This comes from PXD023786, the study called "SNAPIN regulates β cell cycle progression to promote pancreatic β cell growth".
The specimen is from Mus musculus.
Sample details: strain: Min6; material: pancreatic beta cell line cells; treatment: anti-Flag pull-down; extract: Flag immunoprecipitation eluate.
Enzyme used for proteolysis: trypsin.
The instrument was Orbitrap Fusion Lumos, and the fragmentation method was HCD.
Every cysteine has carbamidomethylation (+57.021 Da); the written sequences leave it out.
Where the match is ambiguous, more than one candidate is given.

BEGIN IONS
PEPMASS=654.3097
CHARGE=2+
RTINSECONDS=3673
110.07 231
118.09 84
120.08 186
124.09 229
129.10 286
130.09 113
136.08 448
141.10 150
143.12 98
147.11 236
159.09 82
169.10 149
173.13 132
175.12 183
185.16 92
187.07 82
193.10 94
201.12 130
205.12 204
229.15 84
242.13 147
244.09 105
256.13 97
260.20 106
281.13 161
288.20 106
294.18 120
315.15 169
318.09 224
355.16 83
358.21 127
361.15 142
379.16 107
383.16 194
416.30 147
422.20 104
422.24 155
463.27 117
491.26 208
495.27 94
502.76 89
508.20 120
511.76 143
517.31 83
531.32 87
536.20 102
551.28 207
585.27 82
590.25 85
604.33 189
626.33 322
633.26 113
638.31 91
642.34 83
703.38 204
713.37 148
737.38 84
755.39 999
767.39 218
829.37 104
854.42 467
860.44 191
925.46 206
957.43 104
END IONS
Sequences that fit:
1. (pyro)-QSSPASYTNELK, probability 0.99
Formula: C56H86N14O22
Mass error: +0.6 ppm
Bond coverage: 7 of 11
From protein: LIM domain and actin-binding protein 1 (Lima1, Q9ERG0)
Position in protein: 281-292
Taxon: Mus musculus
Measured neutral mass: 1306.605 Da
Residues the ladder does not order: Q1-S3, T8-E10
Fragment annotation:
  147.11 y1
  260.20 y2
  604.33 y5
  767.39 y6
  854.42 y7
  925.46 y8
  511.76 y9²⁺
  383.16 b4
  129.10 y1-H2O
  130.09 y1-NH3
  502.76 y9-H2O²⁺
  355.16 a4
  256.13 int(SPA)
  361.15 int(YTN-H2O)
  379.16 int(YTN)
  508.20 int(YTNE)
  136.08 imm Y